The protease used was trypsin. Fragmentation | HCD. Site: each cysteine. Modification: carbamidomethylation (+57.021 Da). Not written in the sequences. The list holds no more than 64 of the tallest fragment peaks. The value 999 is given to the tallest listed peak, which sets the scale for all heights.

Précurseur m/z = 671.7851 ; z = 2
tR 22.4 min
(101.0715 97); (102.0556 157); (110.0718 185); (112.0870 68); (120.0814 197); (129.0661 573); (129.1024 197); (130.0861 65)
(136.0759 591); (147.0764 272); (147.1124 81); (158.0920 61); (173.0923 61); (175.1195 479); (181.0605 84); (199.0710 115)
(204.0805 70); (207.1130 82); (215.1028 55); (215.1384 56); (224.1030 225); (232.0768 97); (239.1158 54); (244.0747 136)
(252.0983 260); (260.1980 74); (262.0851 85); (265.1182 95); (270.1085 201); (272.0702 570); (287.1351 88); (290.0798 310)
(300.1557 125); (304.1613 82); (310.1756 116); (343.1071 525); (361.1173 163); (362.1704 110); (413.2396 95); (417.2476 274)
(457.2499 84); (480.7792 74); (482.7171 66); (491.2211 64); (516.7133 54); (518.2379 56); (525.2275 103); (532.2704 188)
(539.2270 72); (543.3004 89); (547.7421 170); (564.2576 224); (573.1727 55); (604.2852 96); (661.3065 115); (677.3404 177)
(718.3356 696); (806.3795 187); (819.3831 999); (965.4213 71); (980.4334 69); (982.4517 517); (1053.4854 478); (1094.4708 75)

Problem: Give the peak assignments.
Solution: 102.0556 (a1) | 112.0870 (immonium R-NH3) | 136.0759 (immonium Y) | 158.0920 (y1-NH3) | 175.1195 (y1) | 204.0805 (int CA-CO) | 232.0768 (int CA) | 262.0851 (a2) | 265.1182 (int YT) | 272.0702 (b2-H2O) | 287.1351 (y2-NH3) | 290.0798 (b2) | 304.1613 (y2) | 343.1071 (b3-H2O) | 361.1173 (b3) | 417.2476 (y3) | 482.7171 (y8-H2O²⁺) | 518.2379 (y9-H2O²⁺) | 532.2704 (y4) | 718.3356 (y6) | 819.3831 (y7) | 965.4213 (y8-NH3) | 982.4517 (y8) | 1053.4854 (y9)

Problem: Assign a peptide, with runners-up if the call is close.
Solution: ECAYTGEDIER
Confidence: secure, 99%

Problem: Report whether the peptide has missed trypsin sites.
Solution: No.

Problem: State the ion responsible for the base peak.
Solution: m/z 819.3831 = y7; the last 7 residues (TGEDIER), charge 1+.